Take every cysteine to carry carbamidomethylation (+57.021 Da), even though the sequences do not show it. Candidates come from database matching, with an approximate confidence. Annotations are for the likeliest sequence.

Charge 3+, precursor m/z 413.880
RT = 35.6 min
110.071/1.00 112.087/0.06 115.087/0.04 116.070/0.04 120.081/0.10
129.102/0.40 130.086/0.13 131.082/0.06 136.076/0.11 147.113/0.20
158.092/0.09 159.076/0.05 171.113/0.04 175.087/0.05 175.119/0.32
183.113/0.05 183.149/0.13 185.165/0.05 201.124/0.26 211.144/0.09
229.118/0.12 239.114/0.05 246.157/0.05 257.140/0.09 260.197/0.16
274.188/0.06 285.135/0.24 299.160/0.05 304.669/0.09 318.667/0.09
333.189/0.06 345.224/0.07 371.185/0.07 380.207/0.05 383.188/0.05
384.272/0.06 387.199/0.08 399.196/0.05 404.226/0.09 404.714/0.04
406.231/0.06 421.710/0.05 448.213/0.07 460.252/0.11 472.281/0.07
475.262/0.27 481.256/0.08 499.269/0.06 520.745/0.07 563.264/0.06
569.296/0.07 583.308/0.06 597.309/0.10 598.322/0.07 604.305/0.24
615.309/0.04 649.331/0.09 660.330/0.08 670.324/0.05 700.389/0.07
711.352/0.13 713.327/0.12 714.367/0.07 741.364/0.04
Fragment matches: 110.07 is imm. H; 112.09 is imm. R-NH3; 120.08 is imm. F; 131.08 is int AS-CO; 158.09 is y1-NH3; 159.08 is int AS; 175.12 is y1; 239.11 is int TH; 246.16 is y2; 257.14 is a2; 285.14 is b2; 318.67 is b5(2+); 333.19 is y3; 371.19 is y7(2+); 380.21 is b3-H2O; 383.19 is b6(2+); 387.20 is y4-NH3; 404.23 is y4; 421.71 is y8(2+); 475.26 is y5; 481.26 is b4-H2O; 499.27 is b4; 604.31 is y6; 741.36 is y7
Best match: HFLTHEAASAR
Conf.: almost certain
PTMs: none
Theoretical neutral mass: 1238.6156 Da
Cleavages seen: 9 of 10
From protein: CCA tRNA nucleotidyltransferase (GQ588_09345, A0A857DHQ3)
Location: 342-352
Taxon: Dehalobacter restrictus
Residues the ladder does not order: H1-F2

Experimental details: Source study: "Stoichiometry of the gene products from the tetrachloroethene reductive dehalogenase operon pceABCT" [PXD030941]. Organism of origin: Dehalobacter restrictus. The proteins were cleaved with trypsin. Setup: Orbitrap Exploris 480, HCD.